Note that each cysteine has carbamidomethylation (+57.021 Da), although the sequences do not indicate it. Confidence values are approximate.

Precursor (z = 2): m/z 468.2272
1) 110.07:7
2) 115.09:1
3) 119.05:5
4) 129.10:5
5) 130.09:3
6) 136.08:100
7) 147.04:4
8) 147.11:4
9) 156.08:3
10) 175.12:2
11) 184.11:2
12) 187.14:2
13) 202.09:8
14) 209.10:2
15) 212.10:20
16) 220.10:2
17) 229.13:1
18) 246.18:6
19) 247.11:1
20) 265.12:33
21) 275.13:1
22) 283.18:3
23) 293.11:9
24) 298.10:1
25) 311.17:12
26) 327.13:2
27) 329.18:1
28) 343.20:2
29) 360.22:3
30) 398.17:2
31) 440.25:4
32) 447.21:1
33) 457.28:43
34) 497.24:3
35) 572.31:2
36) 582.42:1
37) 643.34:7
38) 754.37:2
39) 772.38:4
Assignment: YEADPNVK
Confidence in the match: very high, 99%
Modified residues: none; Chemical formula: C41H62N10O15; Calculated mass: 934.4396 Da; Precursor mass error: +0.3 ppm
Identified fragments: 129.10 y1-H2O, 130.09 y1-NH3, 136.08 immonium Y, 147.11 y1, 184.11 int(PN-CO), 212.10 int(PN), 246.18 y2, 265.12 a2, 293.11 b2, 311.17 int(PNV), 327.13 int(DPN), 343.20 y3-NH3, 360.22 y3, 398.17 int(ADPN), 440.25 y4-NH3, 457.28 y4, 572.31 y5, 643.34 y6, 754.37 y7-H2O, 772.38 y7

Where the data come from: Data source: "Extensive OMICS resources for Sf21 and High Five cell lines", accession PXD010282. Organisms in this study: Spodoptera frugiperda and Trichoplusia ni. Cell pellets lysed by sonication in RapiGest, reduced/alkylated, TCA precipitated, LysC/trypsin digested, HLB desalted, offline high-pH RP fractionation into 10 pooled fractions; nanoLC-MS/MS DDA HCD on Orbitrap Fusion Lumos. The sample: strain: Sf21; material: cells; extract: tryptic peptides, high pH reversed-phase prefractionated; method: MaxQuant Andromeda peak list, HCD FTMS. Proteolysis was carried out with trypsin. Fragment peaks have been charge-reduced to 1+ wherever their charge could be determined.